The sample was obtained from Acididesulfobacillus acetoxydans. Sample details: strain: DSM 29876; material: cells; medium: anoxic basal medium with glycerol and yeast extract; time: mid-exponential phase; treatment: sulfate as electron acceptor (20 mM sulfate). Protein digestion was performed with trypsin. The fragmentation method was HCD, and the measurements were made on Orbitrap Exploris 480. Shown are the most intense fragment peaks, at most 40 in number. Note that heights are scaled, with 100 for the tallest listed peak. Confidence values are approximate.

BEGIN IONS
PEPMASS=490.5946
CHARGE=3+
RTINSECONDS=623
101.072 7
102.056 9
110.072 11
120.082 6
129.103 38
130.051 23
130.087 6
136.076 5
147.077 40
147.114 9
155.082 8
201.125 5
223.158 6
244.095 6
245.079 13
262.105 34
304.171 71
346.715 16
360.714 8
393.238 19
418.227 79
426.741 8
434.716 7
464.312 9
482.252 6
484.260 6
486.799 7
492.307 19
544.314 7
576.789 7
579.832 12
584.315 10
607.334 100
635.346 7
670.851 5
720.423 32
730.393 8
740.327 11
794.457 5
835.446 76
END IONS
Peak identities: y1-H2O (129.103), y10²⁺ (579.832), immonium E (102.056), y1 (147.114), a2 (155.082), y9²⁺ (544.314), y8²⁺ (486.799), y11-H2O²⁺ (635.346), immonium Q (101.072), y1-NH3 (130.087), y2-NH3 (201.125)
Best hit: (-17.03)-QAEADELREKVAK (confidence 0.90)
Mods: cyclisation to pyroglutamate on the N-terminus | Theoretical neutral mass: 1468.7522 Da | Intensity explained: 15% | Cleavages seen: 4 of 12 | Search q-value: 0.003 | Source protein: Lon protease (lon, A0A8S0WDQ5) | Residues: 245-257 | Observed mass: 1468.762 Da
Probably co-isolated: RVHVDIDQ (2+, m/z 491.26): y1 (147.077), y2 (262.105), b3 (393.238), b4 (492.307), b5 (607.334), b6 (720.423), b7 (835.446)